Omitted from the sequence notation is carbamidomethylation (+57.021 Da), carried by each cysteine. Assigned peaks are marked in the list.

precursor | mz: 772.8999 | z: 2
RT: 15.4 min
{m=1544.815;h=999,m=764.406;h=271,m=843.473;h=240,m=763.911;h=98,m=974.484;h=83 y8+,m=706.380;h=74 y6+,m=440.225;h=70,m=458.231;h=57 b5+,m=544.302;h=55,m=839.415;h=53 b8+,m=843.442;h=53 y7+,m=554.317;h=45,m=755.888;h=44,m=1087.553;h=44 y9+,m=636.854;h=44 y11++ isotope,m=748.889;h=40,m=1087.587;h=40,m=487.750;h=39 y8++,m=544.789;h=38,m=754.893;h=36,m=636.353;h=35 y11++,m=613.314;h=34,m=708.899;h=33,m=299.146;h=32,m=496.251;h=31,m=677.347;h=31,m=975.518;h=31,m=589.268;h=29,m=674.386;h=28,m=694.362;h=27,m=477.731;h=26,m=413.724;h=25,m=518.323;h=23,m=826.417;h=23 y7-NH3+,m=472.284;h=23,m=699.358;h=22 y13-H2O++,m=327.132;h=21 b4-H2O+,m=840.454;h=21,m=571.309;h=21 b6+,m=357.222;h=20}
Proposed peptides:
#1 EGSAILMHTSSQKR (prob. 90%)
Chemical formula: C63H109N21O22S
Theoretical neutral mass: 1543.7777 Da
Backbone bonds with an ion: 5 of 13
Observed mass: 1543.785 Da

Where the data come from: The sample is from Arabidopsis thaliana. The sample: material: seedlings; time: 10 days; extract: anti-GFP immunoprecipitation. Proteins were proteolysed with trypsin. MS2 spectra: CID, acquired on timsTOF Pro.